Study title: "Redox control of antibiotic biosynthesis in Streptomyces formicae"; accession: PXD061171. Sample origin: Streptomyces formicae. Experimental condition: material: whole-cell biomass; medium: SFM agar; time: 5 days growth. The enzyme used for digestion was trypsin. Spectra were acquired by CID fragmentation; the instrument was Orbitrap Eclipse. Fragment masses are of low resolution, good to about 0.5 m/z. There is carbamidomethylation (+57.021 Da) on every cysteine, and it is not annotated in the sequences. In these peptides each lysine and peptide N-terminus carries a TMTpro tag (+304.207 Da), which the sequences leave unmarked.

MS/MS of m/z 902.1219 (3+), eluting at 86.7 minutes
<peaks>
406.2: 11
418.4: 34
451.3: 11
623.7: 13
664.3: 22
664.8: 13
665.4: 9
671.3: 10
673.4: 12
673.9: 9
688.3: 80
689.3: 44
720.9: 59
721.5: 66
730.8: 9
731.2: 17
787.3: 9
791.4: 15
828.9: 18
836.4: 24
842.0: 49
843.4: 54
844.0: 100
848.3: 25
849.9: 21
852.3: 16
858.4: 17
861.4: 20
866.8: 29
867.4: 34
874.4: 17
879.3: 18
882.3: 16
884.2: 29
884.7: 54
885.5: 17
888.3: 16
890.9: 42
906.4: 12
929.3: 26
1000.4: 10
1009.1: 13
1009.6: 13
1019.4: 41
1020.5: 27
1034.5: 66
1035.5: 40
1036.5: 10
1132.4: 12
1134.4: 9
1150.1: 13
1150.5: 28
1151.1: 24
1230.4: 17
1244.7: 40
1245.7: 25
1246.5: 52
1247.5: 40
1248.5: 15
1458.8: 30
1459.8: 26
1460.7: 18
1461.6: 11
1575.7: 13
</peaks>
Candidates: {"IPEFDQPITININGCPNACAR": 0.99}
Mods: only the fixed ones
Formula: C110[13C]7H187N31[15N]2O36S2
Precursor mass error: +0.2 ppm
Matched intensity: 53%
Cleavages seen: 12 of 20
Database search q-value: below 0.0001
Protein's organism: Streptomyces formicae
Order not fixed by the main ion series: P2-F4, P7-I8, T9-I10, N13-G14, P16-A18, A20-R21
What each peak is:
<peaks>
406.2: 11 <y3>
418.4: 34 <b1>
451.3: 11 <unassigned>
623.7: 13 <y11²⁺>
664.3: 22 <unassigned>
664.8: 13 <unassigned>
665.4: 9 <unassigned>
671.3: 10 <y6-NH3>
673.4: 12 <unassigned>
673.9: 9 <unassigned>
688.3: 80 <y6>
689.3: 44 <y6+i>
720.9: 59 <b10-H2O²⁺>
721.5: 66 <unassigned>
730.8: 9 <unassigned>
731.2: 17 <y13²⁺>
787.3: 9 <y14²⁺ or b11²⁺>
791.4: 15 <b4>
828.9: 18 <unassigned>
836.4: 24 <y15²⁺>
842.0: 49 <unassigned>
843.4: 54 <b12²⁺>
844.0: 100 <unassigned>
848.3: 25 <y7>
849.9: 21 <unassigned>
852.3: 16 <unassigned>
858.4: 17 <unassigned>
861.4: 20 <unassigned>
866.8: 29 <unassigned>
867.4: 34 <unassigned>
874.4: 17 <unassigned>
879.3: 18 <unassigned>
882.3: 16 <unassigned>
884.2: 29 <unassigned>
884.7: 54 <unassigned>
885.5: 17 <unassigned>
888.3: 16 <y8-NH3>
890.9: 42 <unassigned>
906.4: 12 <b5>
929.3: 26 <b14²⁺>
1000.4: 10 <unassigned>
1009.1: 13 <b15²⁺>
1009.6: 13 <unassigned>
1019.4: 41 <y9>
1020.5: 27 <y9+i>
1034.5: 66 <b6>
1035.5: 40 <b6+i>
1036.5: 10 <unassigned>
1132.4: 12 <y10>
1134.4: 9 <unassigned>
1150.1: 13 <unassigned>
1150.5: 28 <b18²⁺>
1151.1: 24 <unassigned>
1230.4: 17 <b19²⁺>
1244.7: 40 <b8>
1245.7: 25 <b8+i>
1246.5: 52 <y11>
1247.5: 40 <y11+i>
1248.5: 15 <unassigned>
1458.8: 30 <b10>
1459.8: 26 <b10+i>
1460.7: 18 <unassigned>
1461.6: 11 <unassigned>
1575.7: 13 <unassigned>
</peaks>